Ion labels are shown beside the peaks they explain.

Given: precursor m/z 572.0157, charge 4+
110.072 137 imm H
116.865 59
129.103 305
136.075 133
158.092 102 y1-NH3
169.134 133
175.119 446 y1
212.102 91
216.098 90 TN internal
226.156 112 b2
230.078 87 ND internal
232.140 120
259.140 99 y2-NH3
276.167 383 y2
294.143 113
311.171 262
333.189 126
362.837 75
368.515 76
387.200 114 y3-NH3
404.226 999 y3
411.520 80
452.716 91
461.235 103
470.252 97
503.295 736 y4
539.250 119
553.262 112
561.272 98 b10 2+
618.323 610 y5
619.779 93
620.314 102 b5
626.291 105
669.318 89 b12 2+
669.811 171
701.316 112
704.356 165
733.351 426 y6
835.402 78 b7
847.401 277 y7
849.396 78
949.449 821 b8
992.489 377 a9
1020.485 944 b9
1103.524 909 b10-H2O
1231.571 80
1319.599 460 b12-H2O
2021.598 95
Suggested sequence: KPQEHTNNATESTNDDVQTR [very high]
Elemental formula: C90H145N31O39
Monoisotopic mass: 2284.0316 Da
Precursor error: +0.9 ppm
Share of listed intensity explained: 74%
Bond coverage: 14 of 19
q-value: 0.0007
Source protein: Protein phosphatase 1 regulatory subunit 12B isoform X1 (LOC118266750, A0A9R0D0Q1)
Protein's organism: Spodoptera frugiperda
Order not fixed by the main ion series: K1-P2, Q3-H5, T6-N7, E11-S12

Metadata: The study's record names Spodoptera frugiperda and Trichoplusia ni. Sample details: strain: Sf21; material: cells; extract: tryptic peptides, high pH reversed-phase prefractionated; method: MaxQuant Andromeda peak list, HCD FTMS. The digesting enzyme was trypsin. These are deconvoluted peaks, so an ion of higher charge, the precursor included, can appear at its 1+ m/z.